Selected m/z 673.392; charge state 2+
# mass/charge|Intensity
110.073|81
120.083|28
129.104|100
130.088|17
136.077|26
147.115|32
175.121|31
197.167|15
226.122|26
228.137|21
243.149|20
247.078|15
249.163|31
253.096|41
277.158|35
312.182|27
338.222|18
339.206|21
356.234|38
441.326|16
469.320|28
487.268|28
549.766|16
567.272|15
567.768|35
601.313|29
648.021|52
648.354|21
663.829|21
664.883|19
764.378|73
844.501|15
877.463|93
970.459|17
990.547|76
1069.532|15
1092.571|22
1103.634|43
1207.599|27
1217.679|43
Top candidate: KNIIIYNPTNR
Chance of being right: 0.99
Molecular formula: C60H100N18O17
Monoisotopic mass: 1344.7514 Da
Intensity explained: 54%
Bond coverage: 8 of 10
Precursor neutral mass: 1344.769 Da
Fragment assignments: Y immonium at 136.08, y1 at 175.12, b2-NH3 at 226.12, NI internal at 228.14, b2 at 243.15, IY-CO internal at 249.16, IY internal at 277.16, b3-H2O at 338.22, b3-NH3 at 339.21, b3 at 356.23, a4 at 441.33, b4 at 469.32, y4 at 487.27, y5 at 601.31, prec-NH3^2 at 664.88, y6 at 764.38, y7 at 877.46, y8 at 990.55, y9 at 1103.63, y10 at 1217.68

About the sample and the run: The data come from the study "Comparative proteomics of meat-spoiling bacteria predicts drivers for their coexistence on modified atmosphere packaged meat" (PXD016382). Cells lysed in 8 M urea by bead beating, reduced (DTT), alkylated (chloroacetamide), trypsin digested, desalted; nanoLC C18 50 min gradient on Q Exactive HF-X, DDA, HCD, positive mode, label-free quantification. Proteins were proteolysed with trypsin. The mass spectrometer used was Q Exactive HF-X, with HCD as the fragmentation method.